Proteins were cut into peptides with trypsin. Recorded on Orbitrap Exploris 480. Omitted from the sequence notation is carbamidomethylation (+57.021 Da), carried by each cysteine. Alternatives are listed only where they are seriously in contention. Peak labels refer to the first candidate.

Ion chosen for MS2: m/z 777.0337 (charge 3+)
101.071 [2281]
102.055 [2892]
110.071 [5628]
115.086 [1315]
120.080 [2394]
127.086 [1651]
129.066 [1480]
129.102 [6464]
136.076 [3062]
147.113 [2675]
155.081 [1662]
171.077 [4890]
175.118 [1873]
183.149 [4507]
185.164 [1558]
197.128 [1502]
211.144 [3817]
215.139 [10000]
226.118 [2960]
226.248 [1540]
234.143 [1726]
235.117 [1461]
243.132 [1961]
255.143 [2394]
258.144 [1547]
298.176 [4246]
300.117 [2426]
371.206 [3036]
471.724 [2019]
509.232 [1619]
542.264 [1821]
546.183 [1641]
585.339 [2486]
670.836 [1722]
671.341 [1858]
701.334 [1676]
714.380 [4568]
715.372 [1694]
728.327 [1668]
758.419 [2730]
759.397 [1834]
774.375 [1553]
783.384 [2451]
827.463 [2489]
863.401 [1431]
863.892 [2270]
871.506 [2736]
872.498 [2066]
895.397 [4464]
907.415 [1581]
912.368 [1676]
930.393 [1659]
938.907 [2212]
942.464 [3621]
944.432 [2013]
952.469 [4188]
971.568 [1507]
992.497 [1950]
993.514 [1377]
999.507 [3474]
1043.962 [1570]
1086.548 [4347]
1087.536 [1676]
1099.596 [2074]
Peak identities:
147.113 → y1+
234.143 → y2+
371.206 → y3+
585.339 → y5+
714.380 → y6+
827.463 → y7+
999.507 → y9+
1086.548 → y10+
895.397 → y17++
938.907 → y18++
243.132 → b2+
129.102 → y1-H2O+
863.401 → y17-CH4SO++
930.393 → y18-NH3++
102.055 → a1+
215.139 → a2+
298.176 → int. PLS
542.264 → int. PLSPM[Oxidation]
546.183 → int. PM[Oxidation]GED
110.071 → imm H
Proposed peptides:
1) EIPLSPM[Oxidation]GEDSASGDIETLHSK [0.99]
Formula: C97H157N25O39S | Monoisotopic mass: 2328.0791 Da | Precursor error: +0.1 ppm | Explained intensity: 42% | Residues whose order the peaks leave open: E1-I2, P3-L4, P6-A12, G14-D15, T18-L19